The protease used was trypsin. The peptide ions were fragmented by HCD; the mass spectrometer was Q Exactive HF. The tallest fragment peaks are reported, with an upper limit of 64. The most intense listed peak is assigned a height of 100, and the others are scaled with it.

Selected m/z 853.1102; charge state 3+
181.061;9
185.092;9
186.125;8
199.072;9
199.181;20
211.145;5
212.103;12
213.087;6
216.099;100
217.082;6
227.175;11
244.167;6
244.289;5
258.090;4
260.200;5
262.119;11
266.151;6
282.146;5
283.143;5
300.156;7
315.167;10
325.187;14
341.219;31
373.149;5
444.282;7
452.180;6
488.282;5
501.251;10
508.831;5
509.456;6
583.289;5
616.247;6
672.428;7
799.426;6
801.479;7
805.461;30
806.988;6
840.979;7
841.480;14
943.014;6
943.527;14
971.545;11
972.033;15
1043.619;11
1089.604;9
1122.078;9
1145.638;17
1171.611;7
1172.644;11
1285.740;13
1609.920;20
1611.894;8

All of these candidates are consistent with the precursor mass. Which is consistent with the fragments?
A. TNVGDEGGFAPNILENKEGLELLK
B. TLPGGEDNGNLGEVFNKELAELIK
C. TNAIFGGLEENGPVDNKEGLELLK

A, peptide TNVGDEGGFAPNILENKEGLELLK. b and y ions matched to peaks: 16 for A, 1 for B and 6 for C.

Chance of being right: 99%
Annotated peaks:
b2-NH3 199.072
internal IL-CO 199.181
internal PN 212.103
b2 216.099
internal IL 227.175
y2 260.200
internal GGF 262.119
internal EGL-H2O 282.146
internal EGL 300.156
b3 315.167
internal PNI 325.187
internal NIL 341.219
b6 616.247
y6 672.428
y7 801.479
y14²⁺ 805.461
y15²⁺ 840.979
y17²⁺ 943.014
y18²⁺ 971.545
y9 1043.619
y21²⁺ 1122.078
y22²⁺ 1171.611
y10 1172.644
y11 1285.740
y14 1609.920